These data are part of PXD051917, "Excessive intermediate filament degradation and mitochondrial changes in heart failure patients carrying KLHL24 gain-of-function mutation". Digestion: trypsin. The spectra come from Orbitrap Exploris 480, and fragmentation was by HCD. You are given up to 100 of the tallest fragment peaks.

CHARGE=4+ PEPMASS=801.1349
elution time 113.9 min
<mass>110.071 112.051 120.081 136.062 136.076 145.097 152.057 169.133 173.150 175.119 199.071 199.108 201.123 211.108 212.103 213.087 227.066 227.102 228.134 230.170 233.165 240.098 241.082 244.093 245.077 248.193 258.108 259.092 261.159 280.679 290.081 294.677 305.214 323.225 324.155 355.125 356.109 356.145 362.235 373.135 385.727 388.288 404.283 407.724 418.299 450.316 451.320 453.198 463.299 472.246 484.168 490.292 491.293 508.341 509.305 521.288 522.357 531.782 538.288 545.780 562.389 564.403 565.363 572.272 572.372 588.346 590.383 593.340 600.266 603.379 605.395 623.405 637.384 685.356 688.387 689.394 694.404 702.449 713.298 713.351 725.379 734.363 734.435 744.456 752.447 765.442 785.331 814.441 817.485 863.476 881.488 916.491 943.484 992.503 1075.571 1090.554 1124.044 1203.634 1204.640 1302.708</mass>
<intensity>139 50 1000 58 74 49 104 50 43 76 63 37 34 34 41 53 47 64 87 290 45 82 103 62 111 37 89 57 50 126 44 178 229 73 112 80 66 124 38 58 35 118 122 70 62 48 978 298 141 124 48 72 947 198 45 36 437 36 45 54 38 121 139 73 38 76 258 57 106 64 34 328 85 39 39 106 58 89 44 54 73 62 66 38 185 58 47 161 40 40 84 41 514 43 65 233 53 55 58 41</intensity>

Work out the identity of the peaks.
- y1 +K(tmtpro), 451.320
- y2 +A, 522.357
- y3 +T, 623.405
- y4 +E, 752.447
- y5 +E, 881.488
- b1 +(tmtpro)-W, 491.293
- b2 +P, 588.346
- b4 +PE, 814.441
- b5 +E, 943.484
- b6 +F, 1090.554
- b7 +L, 1203.634
- b8 +V, 1302.708
- y3-18, 605.395
- y4-18, 734.435
- y5-18, 863.476
- a1, 463.299
- int(PE-28), 199.108
- int(ED-18), 227.066
- int(PE), 227.102
- int(VQ), 228.134
- int(FL-28), 233.165
- int(QE-18), 240.098
- int(EE-18), 241.082
- int(QD), 244.093
- int(ED), 245.077
- int(QE), 258.108
- int(EE), 259.092
- int(FL), 261.159
- int(C(cam)E), 290.081
- int(PPE), 324.155
- int(QED-18), 355.125
- int(PEE), 356.145
- int(QED), 373.135
- int(PPEE), 453.198
- int(PPEEF), 600.266
- int(PPEEFL), 713.351
- imm F, 120.081
- cleaved tag, 305.214
- b7+i, 1204.640

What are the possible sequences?
* (tmtpro)-WPPEEFLVQEDEQDNC(cam)EETAK(tmtpro)	99%

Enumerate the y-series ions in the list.
y1, y2, y3, y4 and y5.

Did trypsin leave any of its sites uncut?
Zero.

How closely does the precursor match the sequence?
The expected m/z is 801.1349, making the error 0.0 ppm.